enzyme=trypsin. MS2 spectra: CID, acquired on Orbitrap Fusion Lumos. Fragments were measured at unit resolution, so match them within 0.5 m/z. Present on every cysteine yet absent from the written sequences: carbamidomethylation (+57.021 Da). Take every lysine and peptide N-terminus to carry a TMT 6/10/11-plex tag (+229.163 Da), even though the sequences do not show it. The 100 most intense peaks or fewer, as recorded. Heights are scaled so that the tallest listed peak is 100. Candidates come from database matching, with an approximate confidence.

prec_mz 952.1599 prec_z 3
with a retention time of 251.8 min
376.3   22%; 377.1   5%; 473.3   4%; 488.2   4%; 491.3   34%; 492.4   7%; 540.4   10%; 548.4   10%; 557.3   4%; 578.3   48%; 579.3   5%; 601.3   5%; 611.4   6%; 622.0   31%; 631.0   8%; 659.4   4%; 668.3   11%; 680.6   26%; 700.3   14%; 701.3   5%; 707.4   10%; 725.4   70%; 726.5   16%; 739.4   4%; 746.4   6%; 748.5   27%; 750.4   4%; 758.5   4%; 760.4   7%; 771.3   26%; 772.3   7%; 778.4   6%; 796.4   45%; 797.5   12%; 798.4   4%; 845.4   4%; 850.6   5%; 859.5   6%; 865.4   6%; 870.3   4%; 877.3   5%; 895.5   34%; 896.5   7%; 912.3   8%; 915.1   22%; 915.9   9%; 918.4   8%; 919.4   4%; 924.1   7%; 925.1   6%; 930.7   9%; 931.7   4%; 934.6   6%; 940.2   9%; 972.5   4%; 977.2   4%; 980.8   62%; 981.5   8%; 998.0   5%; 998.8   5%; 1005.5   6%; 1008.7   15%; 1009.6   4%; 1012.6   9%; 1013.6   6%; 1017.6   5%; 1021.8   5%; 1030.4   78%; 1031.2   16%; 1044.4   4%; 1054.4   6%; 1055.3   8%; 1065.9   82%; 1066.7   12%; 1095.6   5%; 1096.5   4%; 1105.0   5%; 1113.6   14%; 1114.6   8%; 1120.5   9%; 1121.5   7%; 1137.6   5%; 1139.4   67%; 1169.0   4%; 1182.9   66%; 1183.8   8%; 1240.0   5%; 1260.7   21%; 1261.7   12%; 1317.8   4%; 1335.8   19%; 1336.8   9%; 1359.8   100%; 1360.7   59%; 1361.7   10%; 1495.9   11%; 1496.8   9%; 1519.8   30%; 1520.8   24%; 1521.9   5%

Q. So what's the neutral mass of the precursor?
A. By the relation M = (m/z − 1.00728) × 3, M is 2853.458 Da.

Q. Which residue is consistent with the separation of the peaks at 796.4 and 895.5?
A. Subtraction gives 99.1, which matches the residue mass of valine (V) (99.1).

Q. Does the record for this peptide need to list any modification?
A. No, none to report.

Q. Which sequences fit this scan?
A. {"FYPLDFTFVCPTEIVAFSDK": "99%"}

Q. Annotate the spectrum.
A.
376.3 y1
473.3 y2-H2O
491.3 y2
492.4 y2 13C
540.4 b2
578.3 y3
579.3 y3 13C
668.3 y10²⁺
680.6 b9²⁺
707.4 y4-H2O
725.4 y4
726.5 y4 13C
748.5 y11²⁺
750.4 b4
760.4 b10²⁺
778.4 y5-H2O
796.4 y5
797.5 y5 13C
859.5 b12²⁺
865.4 b5
895.5 y6
896.5 y6 13C
915.1 b13-H2O²⁺
924.1 b13²⁺
980.8 b14²⁺
1008.7 y7
1009.6 y7 13C
1012.6 b6
1013.6 b6 13C
1030.4 b15²⁺
1065.9 b16²⁺
1095.6 b7-H2O
1096.5 b7-H2O 13C
1113.6 b7
1114.6 b7 13C
1137.6 y8
1139.4 b17²⁺
1182.9 b18²⁺
1260.7 b8
1261.7 b8 13C
1335.8 y10
1336.8 y10 13C
1359.8 b9
1360.7 b9 13C
1495.9 y11
1496.8 y11 13C
1519.8 b10
1520.8 b10 13C

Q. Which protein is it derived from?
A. Thioredoxin-dependent peroxide reductase, mitochondrial (Prdx3, Q9Z0V6), residues 100 to 119.

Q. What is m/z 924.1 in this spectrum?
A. m/z 924.1 is labelled b13²⁺, which refers to the first 13 residues (FYPLDFTFVCPTE), charge 2+.

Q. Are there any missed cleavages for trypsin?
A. Zero.

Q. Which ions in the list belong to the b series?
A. b2, b4, b5, b6, b7, b8, b9, b10, b12, b13, b14, b15, b16, b17 and b18.